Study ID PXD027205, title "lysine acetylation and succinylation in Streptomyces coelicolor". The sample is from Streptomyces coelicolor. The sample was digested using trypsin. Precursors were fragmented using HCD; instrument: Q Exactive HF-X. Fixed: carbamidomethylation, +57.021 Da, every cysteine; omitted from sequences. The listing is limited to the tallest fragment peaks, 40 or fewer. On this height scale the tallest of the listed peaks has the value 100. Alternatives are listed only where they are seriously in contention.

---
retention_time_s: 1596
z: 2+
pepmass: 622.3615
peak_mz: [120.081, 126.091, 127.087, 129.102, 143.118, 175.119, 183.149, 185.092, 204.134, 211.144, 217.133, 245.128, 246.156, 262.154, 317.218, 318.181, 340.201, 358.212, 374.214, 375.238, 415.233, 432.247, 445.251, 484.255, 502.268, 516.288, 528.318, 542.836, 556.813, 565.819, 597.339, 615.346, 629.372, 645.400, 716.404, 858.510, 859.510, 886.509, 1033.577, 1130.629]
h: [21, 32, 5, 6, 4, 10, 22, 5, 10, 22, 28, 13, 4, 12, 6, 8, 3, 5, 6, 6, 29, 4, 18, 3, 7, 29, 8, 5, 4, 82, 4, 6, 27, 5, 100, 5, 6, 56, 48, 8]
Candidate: LPFK(ac)SLAAQAR, high, 99%
Modified residues: acetylation on K4
Mass error: -0.0 ppm
Protein's organism: Streptomyces coelicolor
Observed mass: 1242.708 Da
Fragment assignments: y(7) (716.40), y(10)++ (565.82), y(8) (886.51), y(9) (1033.58), imm. K(ac)-NH3 (126.09), int. PFK(ac) (415.23), y(5) (516.29), int. PF-CO (217.13), y(6) (629.37), b(2) (211.14), a(2) (183.15), imm. F (120.08), y(4) (445.25), int. PF (245.13), y(1) (175.12), y(10) (1130.63), b(4) (528.32), int. FK(ac) (318.18), int. PFK(ac)S (502.27), b(5) (615.35), y(3) (374.21), b(3) (358.21), imm. K(ac) (143.12), y(2) (246.16), y(10)-H2O++ (556.81), b(5)-H2O (597.34), b(3)-H2O (340.20)